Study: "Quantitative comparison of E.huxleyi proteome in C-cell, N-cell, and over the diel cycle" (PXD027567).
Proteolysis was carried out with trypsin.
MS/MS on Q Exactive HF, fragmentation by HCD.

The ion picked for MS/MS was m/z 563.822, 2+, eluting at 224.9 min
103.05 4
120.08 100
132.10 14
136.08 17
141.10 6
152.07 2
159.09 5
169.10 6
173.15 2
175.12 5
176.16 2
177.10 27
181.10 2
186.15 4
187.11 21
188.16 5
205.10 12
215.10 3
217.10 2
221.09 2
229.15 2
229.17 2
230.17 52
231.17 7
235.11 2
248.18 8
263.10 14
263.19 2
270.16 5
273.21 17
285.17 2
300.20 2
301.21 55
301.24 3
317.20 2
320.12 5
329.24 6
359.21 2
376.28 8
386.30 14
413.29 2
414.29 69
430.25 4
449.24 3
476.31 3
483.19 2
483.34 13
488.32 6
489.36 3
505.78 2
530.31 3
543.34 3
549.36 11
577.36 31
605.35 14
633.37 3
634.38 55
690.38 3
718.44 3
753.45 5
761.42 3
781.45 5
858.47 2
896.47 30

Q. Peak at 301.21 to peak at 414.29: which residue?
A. gap=113.08; residue=leucine or isoleucine (L/I); residue mass=113.08

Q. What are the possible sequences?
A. (tmt)-ALYGFDVL (confidence 0.99)

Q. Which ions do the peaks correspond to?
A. 132.10: y1, 231.17: y2, 301.21: b1, 414.29: b2, 577.36: b3, 634.38: b4, 781.45: b5, 896.47: b6, 273.21: a1, 386.30: a2, 549.36: a3, 753.45: a5, 177.10: int(GF-CO), 187.11: int(DV-CO), 205.10: int(GF), 215.10: int(DV), 221.09: int(YG), 235.11: int(FD-CO), 263.10: int(FD), 320.12: int(GFD), 483.19: int(YGFD), 120.08: imm F, 136.08: imm Y, 230.17: intact tag

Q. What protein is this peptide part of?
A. Photosystem I P700 chlorophyll a apoprotein A2 (psaB, Q4G3F5), residues 470 to 477 (not unique: other genes encoding it, 1).

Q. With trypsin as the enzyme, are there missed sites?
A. No.

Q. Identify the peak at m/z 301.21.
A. That's b1 at m/z 301.21, in other words the first residue (A), charge 1+.